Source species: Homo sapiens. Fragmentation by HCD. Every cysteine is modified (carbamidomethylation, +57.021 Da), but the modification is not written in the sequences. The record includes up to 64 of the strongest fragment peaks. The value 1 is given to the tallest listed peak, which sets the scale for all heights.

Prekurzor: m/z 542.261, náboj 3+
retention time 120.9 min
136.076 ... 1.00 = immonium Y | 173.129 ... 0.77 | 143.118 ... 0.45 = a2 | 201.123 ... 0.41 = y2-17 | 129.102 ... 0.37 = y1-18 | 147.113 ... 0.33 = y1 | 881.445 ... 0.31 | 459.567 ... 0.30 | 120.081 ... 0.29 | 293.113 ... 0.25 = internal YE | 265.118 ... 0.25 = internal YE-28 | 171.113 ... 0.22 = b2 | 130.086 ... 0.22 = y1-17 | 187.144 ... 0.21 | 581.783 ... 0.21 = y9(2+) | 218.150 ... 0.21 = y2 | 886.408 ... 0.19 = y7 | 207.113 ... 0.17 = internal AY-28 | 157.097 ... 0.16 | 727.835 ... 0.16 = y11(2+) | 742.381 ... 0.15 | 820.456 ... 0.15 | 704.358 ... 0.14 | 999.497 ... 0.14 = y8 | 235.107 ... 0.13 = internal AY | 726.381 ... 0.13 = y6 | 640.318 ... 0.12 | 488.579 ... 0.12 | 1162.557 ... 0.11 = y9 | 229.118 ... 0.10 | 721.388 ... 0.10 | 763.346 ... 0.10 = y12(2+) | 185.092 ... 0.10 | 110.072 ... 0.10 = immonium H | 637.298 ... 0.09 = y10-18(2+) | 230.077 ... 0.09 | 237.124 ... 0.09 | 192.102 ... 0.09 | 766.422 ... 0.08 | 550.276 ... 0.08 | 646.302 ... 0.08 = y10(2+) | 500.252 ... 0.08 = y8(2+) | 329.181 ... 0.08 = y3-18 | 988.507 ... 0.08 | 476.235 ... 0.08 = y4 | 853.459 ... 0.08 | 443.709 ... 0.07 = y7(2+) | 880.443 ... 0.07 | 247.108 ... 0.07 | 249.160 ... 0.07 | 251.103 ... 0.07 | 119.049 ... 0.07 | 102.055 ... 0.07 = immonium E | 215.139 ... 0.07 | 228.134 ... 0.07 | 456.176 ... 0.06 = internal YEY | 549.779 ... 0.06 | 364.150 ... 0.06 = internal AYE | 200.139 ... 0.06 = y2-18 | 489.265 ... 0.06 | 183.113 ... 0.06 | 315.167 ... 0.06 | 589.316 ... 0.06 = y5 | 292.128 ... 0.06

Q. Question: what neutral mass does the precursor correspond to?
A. With 1.00728 as the proton mass, (m/z − 1.00728) × 3 = 1623.761 Da.

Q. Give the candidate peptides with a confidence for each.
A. VAYEYLCHLEEAK (0.99)

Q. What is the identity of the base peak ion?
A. The peak at m/z 136.076 is the ion immonium Y, which here means the immonium ion of tyrosine.

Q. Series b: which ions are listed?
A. b2.

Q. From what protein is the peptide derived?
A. Ras GTPase-activating-like protein IQGAP1 (IQGAP1, P46940), residues 39 to 51.